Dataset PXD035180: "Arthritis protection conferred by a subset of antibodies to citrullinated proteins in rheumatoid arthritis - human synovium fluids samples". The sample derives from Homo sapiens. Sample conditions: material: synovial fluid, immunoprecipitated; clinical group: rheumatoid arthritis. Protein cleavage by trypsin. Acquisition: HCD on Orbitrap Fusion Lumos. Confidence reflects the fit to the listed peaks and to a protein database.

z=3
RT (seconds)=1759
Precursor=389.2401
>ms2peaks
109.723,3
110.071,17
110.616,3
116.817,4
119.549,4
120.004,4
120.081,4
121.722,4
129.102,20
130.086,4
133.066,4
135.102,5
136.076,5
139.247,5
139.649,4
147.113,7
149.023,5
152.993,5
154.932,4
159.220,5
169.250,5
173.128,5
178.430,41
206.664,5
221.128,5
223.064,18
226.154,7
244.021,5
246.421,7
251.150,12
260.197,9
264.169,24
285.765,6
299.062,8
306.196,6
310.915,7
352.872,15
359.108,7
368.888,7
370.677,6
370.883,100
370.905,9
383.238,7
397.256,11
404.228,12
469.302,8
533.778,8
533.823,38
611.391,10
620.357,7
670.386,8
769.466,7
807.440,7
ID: VERGLTLHLK
Estimated probability: 99%
Elemental formula: C52H92N16O14; Bonds covered: 6 of 9; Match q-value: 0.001; Taxon: Homo sapiens; Precursor neutral mass: 1164.698 Da
Labelled peaks: 110.07: immonium H, 129.10: y1-18, 130.09: y1-17, 147.11: y1, 260.20: y2, 306.20: y5^2+, 383.24: precursor-18^3+, 397.26: y3, 469.30: y8^2+, 533.82: y9^2+, 611.39: y5, 769.47: b7